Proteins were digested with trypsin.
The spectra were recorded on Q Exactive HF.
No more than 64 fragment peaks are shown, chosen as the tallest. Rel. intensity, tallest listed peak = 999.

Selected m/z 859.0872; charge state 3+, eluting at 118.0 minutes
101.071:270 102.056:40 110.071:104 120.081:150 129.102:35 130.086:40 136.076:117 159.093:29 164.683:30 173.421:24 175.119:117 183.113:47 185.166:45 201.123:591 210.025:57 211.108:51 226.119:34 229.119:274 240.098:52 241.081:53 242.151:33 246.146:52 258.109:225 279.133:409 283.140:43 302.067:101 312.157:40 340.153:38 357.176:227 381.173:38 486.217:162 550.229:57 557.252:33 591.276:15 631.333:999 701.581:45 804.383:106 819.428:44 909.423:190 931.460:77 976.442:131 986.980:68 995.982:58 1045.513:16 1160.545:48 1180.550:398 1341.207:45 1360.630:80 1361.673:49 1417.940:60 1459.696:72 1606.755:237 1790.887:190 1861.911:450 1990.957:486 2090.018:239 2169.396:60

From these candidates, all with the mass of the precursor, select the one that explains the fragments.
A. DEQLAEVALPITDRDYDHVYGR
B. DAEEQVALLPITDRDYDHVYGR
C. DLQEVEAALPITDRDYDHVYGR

Candidate C: DLQEVEAALPITDRDYDHVYGR.

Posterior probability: 99%
Identified fragments:
* 175.119 = y1
* 631.333 = y5
* 909.423 = y7
* 1180.550 = y9
* 1606.755 = y13
* 1790.887 = y15
* 1861.911 = y16
* 931.460 = y16^2
* 1990.957 = y17
* 995.982 = y17^2
* 2090.018 = y18
* 1045.513 = y18^2
* 229.119 = b2
* 357.176 = b3
* 486.217 = b4
* 986.980 = y17-H2O^2
* 211.108 = b2-H2O
* 340.153 = b3-NH3
* 201.123 = a2
* 240.098 = int. QE-H2O
* 242.151 = int. LQ
* 258.109 = int. QE
* 101.071 = Imm-Q
* 102.056 = Imm-E
* 110.071 = Imm-H
* 136.076 = Imm-Y